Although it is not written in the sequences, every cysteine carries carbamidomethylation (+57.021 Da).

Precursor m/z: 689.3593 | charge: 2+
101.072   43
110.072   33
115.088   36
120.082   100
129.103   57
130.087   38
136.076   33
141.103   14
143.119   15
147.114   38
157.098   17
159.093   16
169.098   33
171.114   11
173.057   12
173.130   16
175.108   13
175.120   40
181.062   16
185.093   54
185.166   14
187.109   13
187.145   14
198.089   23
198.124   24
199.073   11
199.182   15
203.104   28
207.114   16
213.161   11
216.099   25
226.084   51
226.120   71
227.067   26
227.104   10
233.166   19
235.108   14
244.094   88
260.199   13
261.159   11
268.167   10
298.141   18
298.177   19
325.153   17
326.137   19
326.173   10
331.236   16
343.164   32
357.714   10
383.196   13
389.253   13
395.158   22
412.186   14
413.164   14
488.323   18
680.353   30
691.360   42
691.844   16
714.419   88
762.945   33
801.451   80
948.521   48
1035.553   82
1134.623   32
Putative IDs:
  QDVSFSPEVLTR 99%
Chemical formula: C60H96N16O21
Theoretical neutral mass: 1376.6936 Da
Error: +7.6 ppm
Matched intensity: 57%
From protein: isoleucine--tRNA ligase (CAALFM_CR03400WA, A0A1D8PSG5)
Position in protein: 683-694
Measured neutral mass: 1376.704 Da
Residues whose order the peaks leave open: Q1-D2, P7-E8, L10-T11
Fragment matches:
101.072   43 [a1]
110.072   33 [unknown]
115.088   36 [unknown]
120.082   100 [imm(F)]
129.103   57 [unknown]
130.087   38 [unknown]
136.076   33 [unknown]
141.103   14 [unknown]
143.119   15 [unknown]
147.114   38 [unknown]
157.098   17 [internal-SP-CO]
159.093   16 [unknown]
169.098   33 [internal-VS-H2O]
171.114   11 [unknown]
173.057   12 [unknown]
173.130   16 [unknown]
175.108   13 [unknown]
175.120   40 [y1]
181.062   16 [unknown]
185.093   54 [internal-SP]
185.166   14 [internal-VL-CO]
187.109   13 [internal-VS]
187.145   14 [unknown]
198.089   23 [unknown]
198.124   24 [unknown]
199.073   11 [unknown]
199.182   15 [unknown]
203.104   28 [unknown]
207.114   16 [internal-SF-CO]
213.161   11 [internal-VL]
216.099   25 [a2]
226.084   51 [b2-H2O]
226.120   71 [unknown]
227.067   26 [b2-NH3]
227.104   10 [internal-PE]
233.166   19 [unknown]
235.108   14 [internal-SF]
244.094   88 [b2]
260.199   13 [unknown]
261.159   11 [unknown]
268.167   10 [unknown]
298.141   18 [unknown]
298.177   19 [unknown]
325.153   17 [b3-H2O]
326.137   19 [b3-NH3]
326.173   10 [internal-PEV]
331.236   16 [unknown]
343.164   32 [b3]
357.714   10 [y6(2+)]
383.196   13 [unknown]
389.253   13 [y3]
395.158   22 [unknown]
412.186   14 [b4-H2O]
413.164   14 [unknown]
488.323   18 [y4]
680.353   30 [precursor-H2O(2+)]
691.360   42 [unknown]
691.844   16 [unknown]
714.419   88 [y6]
762.945   33 [unknown]
801.451   80 [y7]
948.521   48 [y8]
1035.553   82 [y9]
1134.623   32 [y10]

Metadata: Sample species: Candida albicans. Sample details: material: isolated mitochondria; extract: FASP trypsin digest. The protease used was trypsin. Fragmentation by HCD; spectra measured on LTQ Orbitrap Elite.